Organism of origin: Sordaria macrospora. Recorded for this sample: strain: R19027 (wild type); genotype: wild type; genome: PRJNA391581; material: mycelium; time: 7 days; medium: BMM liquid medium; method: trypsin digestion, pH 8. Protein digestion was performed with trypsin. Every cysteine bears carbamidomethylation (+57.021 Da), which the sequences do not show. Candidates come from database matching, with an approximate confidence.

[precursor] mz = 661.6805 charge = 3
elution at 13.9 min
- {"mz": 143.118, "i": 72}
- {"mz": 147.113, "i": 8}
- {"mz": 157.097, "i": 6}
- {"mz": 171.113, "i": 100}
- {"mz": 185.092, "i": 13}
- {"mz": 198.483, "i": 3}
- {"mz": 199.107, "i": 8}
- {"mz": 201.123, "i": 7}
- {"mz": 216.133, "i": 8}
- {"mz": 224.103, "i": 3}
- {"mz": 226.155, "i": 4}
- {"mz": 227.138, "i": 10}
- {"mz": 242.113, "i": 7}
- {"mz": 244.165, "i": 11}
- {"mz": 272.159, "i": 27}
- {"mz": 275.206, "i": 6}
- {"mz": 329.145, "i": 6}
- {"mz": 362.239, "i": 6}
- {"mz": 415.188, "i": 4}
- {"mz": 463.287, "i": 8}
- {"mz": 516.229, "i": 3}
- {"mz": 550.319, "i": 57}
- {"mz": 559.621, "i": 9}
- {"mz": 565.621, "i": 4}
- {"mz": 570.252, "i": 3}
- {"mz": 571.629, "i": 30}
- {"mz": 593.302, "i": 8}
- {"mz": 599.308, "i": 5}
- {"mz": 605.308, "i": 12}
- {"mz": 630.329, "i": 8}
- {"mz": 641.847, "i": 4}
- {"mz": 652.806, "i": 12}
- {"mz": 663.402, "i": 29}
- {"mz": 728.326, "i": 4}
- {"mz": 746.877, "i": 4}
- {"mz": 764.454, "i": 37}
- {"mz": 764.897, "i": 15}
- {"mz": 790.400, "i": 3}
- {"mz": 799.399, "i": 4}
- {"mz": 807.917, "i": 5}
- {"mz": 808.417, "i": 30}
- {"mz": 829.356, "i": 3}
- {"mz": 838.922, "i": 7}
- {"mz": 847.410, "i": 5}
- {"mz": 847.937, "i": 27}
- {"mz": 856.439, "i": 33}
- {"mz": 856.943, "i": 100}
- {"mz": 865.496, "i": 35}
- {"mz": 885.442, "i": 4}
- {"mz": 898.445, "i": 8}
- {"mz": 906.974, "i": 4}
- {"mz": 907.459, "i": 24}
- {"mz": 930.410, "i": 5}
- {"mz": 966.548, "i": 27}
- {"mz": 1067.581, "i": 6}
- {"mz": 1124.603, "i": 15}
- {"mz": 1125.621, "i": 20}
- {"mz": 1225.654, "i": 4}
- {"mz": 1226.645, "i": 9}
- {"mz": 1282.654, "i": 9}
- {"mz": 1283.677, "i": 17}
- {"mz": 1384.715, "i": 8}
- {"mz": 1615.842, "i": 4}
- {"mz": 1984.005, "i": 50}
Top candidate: AVTPSGSTGTGTTTTISTSKK [99%]
Theoretical neutral mass: 1982.0168 Da; Matched intensity: 57%; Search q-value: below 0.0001; Measured neutral mass: 1982.020 Da
Annotated peaks: 143.12 a2+; 147.11 y1+; 157.10 int PS-CO; 171.11 b2+; 185.09 int PS; 199.11 int TP; 201.12 int VT; 216.13 int SK; 224.10 int PSG-H2O; 242.11 int PSG; 244.17 a3+; 272.16 b3+; 275.21 y2+; 329.15 int PSGS; 362.24 y3+; 463.29 y4+; 550.32 y5+; 641.85 y13++; 663.40 y6+; 764.45 y7+; 799.40 y17-NH3++; 807.92 y17++; 847.94 y18-NH3++; 856.44 y18++; 865.50 y8+; 898.45 y19-NH3++; 906.97 y19++; 966.55 y9+; 1067.58 y10+; 1124.60 y11+; 1225.65 y12+